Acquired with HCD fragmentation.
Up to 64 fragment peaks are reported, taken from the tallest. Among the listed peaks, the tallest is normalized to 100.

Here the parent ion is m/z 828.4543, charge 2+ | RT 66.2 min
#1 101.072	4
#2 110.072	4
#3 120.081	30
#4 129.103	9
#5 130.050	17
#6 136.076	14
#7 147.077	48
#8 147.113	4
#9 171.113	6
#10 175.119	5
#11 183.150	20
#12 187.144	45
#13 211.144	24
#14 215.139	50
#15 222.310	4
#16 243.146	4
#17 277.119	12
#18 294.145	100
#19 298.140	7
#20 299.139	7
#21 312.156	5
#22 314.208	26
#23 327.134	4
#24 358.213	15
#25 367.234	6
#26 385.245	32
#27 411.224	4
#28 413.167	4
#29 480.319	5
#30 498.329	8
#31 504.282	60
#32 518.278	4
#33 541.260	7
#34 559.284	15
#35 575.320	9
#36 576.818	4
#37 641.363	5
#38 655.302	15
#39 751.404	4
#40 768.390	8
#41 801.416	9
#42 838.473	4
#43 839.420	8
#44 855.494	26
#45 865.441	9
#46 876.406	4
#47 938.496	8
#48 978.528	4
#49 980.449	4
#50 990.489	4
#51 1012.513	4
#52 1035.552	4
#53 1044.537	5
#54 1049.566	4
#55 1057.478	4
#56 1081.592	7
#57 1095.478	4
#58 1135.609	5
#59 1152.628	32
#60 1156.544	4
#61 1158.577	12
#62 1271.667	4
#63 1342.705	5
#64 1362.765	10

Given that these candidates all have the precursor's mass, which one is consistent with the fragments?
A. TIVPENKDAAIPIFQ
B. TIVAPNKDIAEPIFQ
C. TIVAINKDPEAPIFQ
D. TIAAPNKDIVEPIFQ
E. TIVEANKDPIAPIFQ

Best fit: C
Matched fragment ions of the b and y series: 9 for A, 11 for B, 18 for C, 7 for D and 11 for E.

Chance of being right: 0.99
Ions assigned:
294.145 y2
504.282 y4
215.139 b2
147.077 y1
187.144 a2
385.245 b4
1152.628 b11
120.081 imm. F
855.494 b8
314.208 b3
211.144 int(PI)
183.150 int(PI-CO)
130.050 y1-NH3
358.213 int(PIF)
1158.577 y10
277.119 y2-NH3
1362.765 b13
575.320 y5
801.416 y7
498.329 b5
298.140 int(PEA)
1081.592 b10
367.234 b4-H2O
171.113 int(VA)
1135.609 b11-NH3
480.319 b5-H2O
1342.705 y12
1044.537 y9
576.818 b11²⁺
1271.667 y11
101.072 imm. Q
413.167 int(DPEA)
411.224 int(EAPI)
838.473 b8-NH3
243.146 int(NK)